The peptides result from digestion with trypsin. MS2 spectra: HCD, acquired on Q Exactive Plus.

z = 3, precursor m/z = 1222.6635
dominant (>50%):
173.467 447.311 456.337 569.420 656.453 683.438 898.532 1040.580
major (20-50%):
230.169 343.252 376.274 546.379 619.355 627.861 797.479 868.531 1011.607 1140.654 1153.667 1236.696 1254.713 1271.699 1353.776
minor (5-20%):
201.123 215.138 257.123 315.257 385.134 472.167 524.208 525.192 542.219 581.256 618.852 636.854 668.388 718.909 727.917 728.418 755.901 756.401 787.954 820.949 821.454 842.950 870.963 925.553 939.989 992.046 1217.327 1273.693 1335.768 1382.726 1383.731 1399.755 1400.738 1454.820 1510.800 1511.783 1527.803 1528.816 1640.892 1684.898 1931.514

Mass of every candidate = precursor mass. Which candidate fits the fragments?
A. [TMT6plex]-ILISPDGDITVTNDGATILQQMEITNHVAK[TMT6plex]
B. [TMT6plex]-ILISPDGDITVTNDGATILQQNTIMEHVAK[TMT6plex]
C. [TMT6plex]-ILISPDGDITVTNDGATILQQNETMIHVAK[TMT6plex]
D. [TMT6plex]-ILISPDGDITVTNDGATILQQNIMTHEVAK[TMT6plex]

Candidate A. Compare the matched b and y ions: 25 for A, 21 for B, 21 for C and 20 for D.

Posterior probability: 99%
Peaks accounted for:
1040.58 → b8
447.31 → y2
656.45 → b4
569.42 → b3
898.53 → y6
456.34 → b2
683.44 → y4
546.38 → y3
1153.67 → b9
868.53 → b6
1353.78 → b11
230.17 → intact tag
343.25 → b1
1254.71 → b10
376.27 → y1
1271.70 → y9
797.48 → y5
1140.65 → y8
1011.61 → y7
1236.70 → b10-H2O
315.26 → a1
385.13 → PDGD internal
1640.89 → y12
1528.82 → y11 iso1
1399.76 → y10
1383.73 → y10-NH3 iso1
756.40 → y11-NH3^2 iso1
1335.77 → b11-H2O
1454.82 → b12
821.45 → y12^2 iso1
1382.73 → y10-NH3
1527.80 → y11
820.95 → y12^2
755.90 → y11-NH3^2
925.55 → b7
215.14 → IT internal
992.05 → y16^2
257.12 → QQ internal
201.12 → IS internal